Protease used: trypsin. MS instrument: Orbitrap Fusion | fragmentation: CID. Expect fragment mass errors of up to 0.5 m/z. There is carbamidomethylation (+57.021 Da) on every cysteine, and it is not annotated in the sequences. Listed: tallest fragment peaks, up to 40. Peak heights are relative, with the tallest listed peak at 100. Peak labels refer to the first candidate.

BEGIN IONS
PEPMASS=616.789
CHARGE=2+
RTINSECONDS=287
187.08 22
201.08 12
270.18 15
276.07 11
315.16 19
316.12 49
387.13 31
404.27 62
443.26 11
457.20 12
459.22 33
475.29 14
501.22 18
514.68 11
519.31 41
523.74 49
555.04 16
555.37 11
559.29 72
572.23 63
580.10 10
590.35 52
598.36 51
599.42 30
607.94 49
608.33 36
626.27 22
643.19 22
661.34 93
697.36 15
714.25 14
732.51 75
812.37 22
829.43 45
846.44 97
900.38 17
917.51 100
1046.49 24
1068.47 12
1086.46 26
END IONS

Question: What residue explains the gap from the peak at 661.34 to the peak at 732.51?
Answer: The match is alanine (A): gap 71.17, residue mass 71.04.

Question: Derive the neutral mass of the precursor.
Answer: M = (m/z − 1.00728) × 2 = 1231.563 Da.

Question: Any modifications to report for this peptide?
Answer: Nope.

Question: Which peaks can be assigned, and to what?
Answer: 187.08 y2, 519.31 y6, 590.35 y7, 661.34 y8, 732.51 y9, 315.16 b3, 501.22 b5, 572.23 b6, 1046.49 b12, 523.74 b12 2+, 559.29 b13 2+, 900.38 y11-H2O, 1086.46 y13-H2O, 555.37 b6-NH3, 626.27 b7-NH3, 697.36 b8-NH3, 607.94 parent-H2O 2+

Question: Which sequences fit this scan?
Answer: KEGGEAAASSASAP
Probability correct: 99%